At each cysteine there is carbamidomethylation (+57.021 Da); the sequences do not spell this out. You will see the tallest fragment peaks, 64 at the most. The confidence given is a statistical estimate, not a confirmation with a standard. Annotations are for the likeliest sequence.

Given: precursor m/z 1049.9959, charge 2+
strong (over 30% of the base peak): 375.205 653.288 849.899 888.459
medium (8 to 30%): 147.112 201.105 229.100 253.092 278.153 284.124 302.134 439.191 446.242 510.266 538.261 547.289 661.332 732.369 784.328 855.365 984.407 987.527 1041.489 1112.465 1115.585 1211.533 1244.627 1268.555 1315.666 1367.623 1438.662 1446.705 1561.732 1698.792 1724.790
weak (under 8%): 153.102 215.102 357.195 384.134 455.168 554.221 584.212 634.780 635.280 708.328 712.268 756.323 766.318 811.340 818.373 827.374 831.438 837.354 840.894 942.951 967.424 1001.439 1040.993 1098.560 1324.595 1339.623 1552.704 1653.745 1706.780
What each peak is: {"147.112": "y1", "278.153": "y2", "375.205": "y3", "446.242": "y4", "547.289": "y5", "661.332": "y6", "732.369": "y7", "831.438": "y8", "888.459": "y9", "987.527": "y10", "1115.585": "y11", "1244.627": "y12", "1315.666": "y13", "1446.705": "y14", "1561.732": "y15", "1698.792": "y16", "849.899": "y16++", "942.951": "y18++", "215.102": "b2", "302.134": "b3", "538.261": "b5", "653.288": "b6", "784.328": "b7", "855.365": "b8", "984.407": "b9", "1112.465": "b10", "1211.533": "b11", "1268.555": "b12", "634.780": "b12++", "1367.623": "b13", "1438.662": "b14", "1552.704": "b15", "1653.745": "b16", "827.374": "b16++", "1724.790": "b17", "357.195": "y3-H2O", "1098.560": "y11-NH3", "840.894": "y16-H2O++", "284.124": "b3-H2O", "635.280": "b6-H2O", "766.318": "b7-H2O", "837.354": "b8-H2O", "818.373": "b16-H2O++", "1706.780": "b17-H2O", "510.266": "a5", "1339.623": "a13", "1040.993": "p-H2O++", "1041.489": "p-NH3++", "201.105": "int PM-CO", "229.100": "int PM", "253.092": "int HD", "384.134": "int HDM", "439.191": "int DSVH", "455.168": "int HDMA"}
Top hit: VDSVHDMAEQVGVANTAPMK
Posterior probability: 99%
Modified residues: none
Precursor error: -2.4 ppm
Bond coverage: 18 of 19
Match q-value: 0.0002
From protein: Xaa-Pro aminopeptidase (pepP, D8DZF0)
Position in protein: 135-154
Order not fixed by the main ion series: V1-D2

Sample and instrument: Origin (species): Segatella baroniae B14. Protein extraction, SDS-PAGE, in-gel tryptic digest, STAGE tips; nano-LC (C18, 110 min gradient) on Q Exactive HF-X, label-free quantification with MaxQuant. Recorded for this sample: strain: B14; material: cells; medium: M2-B. The digest was prepared with trypsin. Spectra were acquired by HCD fragmentation.